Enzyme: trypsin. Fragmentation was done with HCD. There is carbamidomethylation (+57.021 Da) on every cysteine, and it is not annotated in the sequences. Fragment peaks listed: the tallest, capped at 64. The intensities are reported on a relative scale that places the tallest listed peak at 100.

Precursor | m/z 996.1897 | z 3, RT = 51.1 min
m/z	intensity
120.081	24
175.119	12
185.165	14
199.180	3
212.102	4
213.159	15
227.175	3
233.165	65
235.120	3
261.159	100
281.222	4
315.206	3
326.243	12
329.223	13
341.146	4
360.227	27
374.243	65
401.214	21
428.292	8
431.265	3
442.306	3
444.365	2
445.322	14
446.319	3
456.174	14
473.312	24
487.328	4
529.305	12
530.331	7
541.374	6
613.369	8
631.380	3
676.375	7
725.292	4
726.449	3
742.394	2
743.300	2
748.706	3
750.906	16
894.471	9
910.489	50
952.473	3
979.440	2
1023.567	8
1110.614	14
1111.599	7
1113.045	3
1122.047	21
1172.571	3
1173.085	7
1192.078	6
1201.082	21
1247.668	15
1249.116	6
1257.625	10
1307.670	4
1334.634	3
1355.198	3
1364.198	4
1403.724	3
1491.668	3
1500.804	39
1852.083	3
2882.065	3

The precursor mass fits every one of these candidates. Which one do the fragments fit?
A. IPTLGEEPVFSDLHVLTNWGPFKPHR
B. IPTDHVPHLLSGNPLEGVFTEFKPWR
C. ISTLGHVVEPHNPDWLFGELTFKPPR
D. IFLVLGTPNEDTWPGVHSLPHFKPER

D, peptide IFLVLGTPNEDTWPGVHSLPHFKPER. Number of matched b and y ions: 1 for A, 1 for B, 1 for C and 18 for D.

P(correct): 0.99
Interpreted peaks:
- b2, 261.159
- a2, 233.165
- b3, 374.243
- y7, 910.489
- y13, 1500.804
- int FLV, 360.227
- b4, 473.312
- Imm-F, 120.081
- y3, 401.214
- y19^2+, 1122.047
- y21^2+, 1201.082
- y13^2+, 750.906
- int LV, 213.159
- y10, 1247.668
- int LV-CO, 185.165
- int PNED, 456.174
- y9, 1110.614
- y1, 175.119
- int LVL, 326.243
- y4, 529.305
- y22^2+, 1257.625
- y15^2+, 894.471
- y8, 1023.567
- y5, 676.375
- y21-H2O^2+, 1192.078
- y22-NH3^2+, 1249.116
- int PN, 212.102
- int PNE, 341.146
- y19-H2O^2+, 1113.045
- int PH, 235.120
- b7-H2O, 726.449
- y24-NH3^2+, 1355.198
- y20^2+, 1172.571
- int PNEDTW, 743.300
- y13-NH3^2+, 742.394